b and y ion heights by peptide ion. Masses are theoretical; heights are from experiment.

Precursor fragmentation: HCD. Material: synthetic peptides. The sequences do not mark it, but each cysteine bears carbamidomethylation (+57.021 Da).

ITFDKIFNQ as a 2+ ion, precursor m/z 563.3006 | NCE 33
147.076, 450 [y1]
215.139, 859 [b2]
261.119, 410 [y2]
408.188, 190 [y3]
477.234, 130 [b4]
605.329, 579 [b5]
649.367, 200 [y5]
718.413, 200 [b6]
764.394, 440 [y6]
865.482, 110 [b7]
911.462, 999 [y7]
1012.510, 679 [y8]

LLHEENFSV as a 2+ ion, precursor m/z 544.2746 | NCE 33
118.086, 559 [y1]
205.118, 769 [y2]
227.175, 40 [b2]
364.234, 360 [b3]
368.685, 70 [b6++]
442.219, 50 [b7++]
485.735, 20 [b8++]
493.277, 200 [b4]
622.320, 320 [b5]
736.362, 999 [b6]
883.431, 519 [b7]
970.463, 80 [b8]

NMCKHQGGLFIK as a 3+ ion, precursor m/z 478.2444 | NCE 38
147.113, 999 [y1]
246.091, 80 [b2]
260.197, 400 [y2]
336.141, 30 [b5++]
400.171, 30 [b6++]
406.121, 60 [b3]
407.265, 220 [y3]
450.259, 200 [y8++]
457.192, 40 [b8++]
513.734, 30 [b9++]
514.306, 80 [y9++]
520.349, 20 [y4]
577.371, 60 [y5]
594.321, 280 [y10++]
634.392, 340 [y6]
659.842, 70 [y11++]
762.451, 200 [y7]
899.510, 290 [y8]
1026.461, 40 [b9]
1027.605, 20 [y9]
1173.529, 20 [b10]

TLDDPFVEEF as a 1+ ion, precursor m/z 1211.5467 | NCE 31
215.139, 559 [b2]
330.166, 250 [b3]
445.193, 999 [b4]
542.246, 350 [b5]
689.314, 669 [b6]
767.361, 649 [y6]
788.383, 999 [b7]
917.425, 230 [b8]

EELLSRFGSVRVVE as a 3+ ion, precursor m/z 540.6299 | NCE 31
148.060, 41 [y1]
247.129, 10 [y2]
259.092, 82 [b2]
502.298, 10 [y4]
524.799, 82 [y9++]
568.315, 999 [y10++]
601.367, 21 [y5]
624.857, 844 [y11++]
681.399, 587 [y12++]
688.399, 31 [y6]
736.915, 21 [b13++]
745.420, 51 [y7]
745.920, 62 [y13++]
892.489, 41 [y8]

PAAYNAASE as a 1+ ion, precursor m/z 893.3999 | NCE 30
169.097, 330 [b2]
240.134, 999 [b3]
403.198, 390 [b4]
517.241, 430 [b5]
588.278, 619 [b6]
659.315, 360 [b7]
746.347, 130 [b8]

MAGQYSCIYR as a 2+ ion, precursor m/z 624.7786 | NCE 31
175.119, 250 [y1]
203.085, 340 [b2]
260.106, 90 [b3]
338.182, 170 [y2]
349.668, 10 [y5++]
388.165, 70 [b4]
431.200, 20 [y6++]
451.266, 100 [y3]
551.228, 20 [b5]
611.297, 200 [y4]
698.329, 739 [y5]
861.392, 999 [y6]
989.451, 110 [y7]
1046.472, 659 [y8]
1117.510, 270 [y9]

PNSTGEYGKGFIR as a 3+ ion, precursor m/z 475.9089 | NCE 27
175.119, 70 [y1]
212.103, 220 [b2]
288.203, 20 [y2]
299.135, 60 [b3]
310.698, 40 [y5++]
339.208, 50 [y6++]
420.740, 210 [y7++]
435.271, 30 [y3]
485.261, 20 [y8++]
492.293, 380 [y4]
496.228, 10 [b10++]
513.772, 240 [y9++]
564.296, 260 [y10++]
586.247, 70 [b6]
607.812, 879 [y11++]
620.388, 60 [y5]
664.833, 999 [y12++]
677.409, 170 [y6]
840.473, 110 [y7]
969.515, 20 [y8]
1026.537, 80 [y9]
1127.584, 30 [y10]